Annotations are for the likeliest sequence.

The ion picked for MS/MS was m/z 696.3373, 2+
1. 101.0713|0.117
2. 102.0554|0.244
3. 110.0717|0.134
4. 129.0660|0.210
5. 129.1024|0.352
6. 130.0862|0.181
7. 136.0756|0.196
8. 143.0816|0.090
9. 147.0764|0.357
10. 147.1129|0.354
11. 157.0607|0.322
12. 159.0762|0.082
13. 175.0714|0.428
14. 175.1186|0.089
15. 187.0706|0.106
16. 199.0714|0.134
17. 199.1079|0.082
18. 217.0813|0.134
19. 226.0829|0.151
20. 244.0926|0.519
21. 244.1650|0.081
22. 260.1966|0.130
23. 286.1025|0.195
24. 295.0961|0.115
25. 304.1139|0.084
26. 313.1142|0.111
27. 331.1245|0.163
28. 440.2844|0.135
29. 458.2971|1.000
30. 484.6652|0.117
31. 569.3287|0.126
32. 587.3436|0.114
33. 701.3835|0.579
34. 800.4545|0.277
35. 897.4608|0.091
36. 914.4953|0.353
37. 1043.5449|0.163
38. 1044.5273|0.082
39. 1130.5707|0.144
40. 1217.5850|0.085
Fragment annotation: 147.1129 = y1 +K, 260.1966 = y2 +L, 458.2971 = y4 +PT, 587.3436 = y5 +E, 701.3835 = y6 +N, 800.4545 = y7 +V, 914.4953 = y8 +N, 1043.5449 = y9 +E, 1130.5707 = y10 +S, 175.0714 = b2 +SS, 129.1024 = y1-H2O, 130.0862 = y1-NH3, 440.2844 = y4-H2O, 569.3287 = y5-H2O, 897.4608 = y8-NH3, 157.0607 = b2-H2O, 244.0926 = b3-H2O, 331.1245 = b4-H2O, 147.0764 = a2, 199.0714 = int(SE-H2O), 199.1079 = int(PT), 217.0813 = int(SE), 286.1025 = int(SSE-H2O), 304.1139 = int(SSE), 102.0554 = immonium E
Candidate peptides:
1. SSSSENVNEPTLK: 99%
PTMs: none | Theoretical neutral mass: 1390.6576 Da | Error: +1.8 ppm | Backbone bonds with an ion: 10 of 12 | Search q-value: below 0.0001 | Observed mass: 1390.660 Da | Order not fixed by the main ion series: P10-T11

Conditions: Origin (species): Drosophila melanogaster. Proteolysis was carried out with trypsin. The instrument in this experiment was Q Exactive; ions were fragmented by HCD.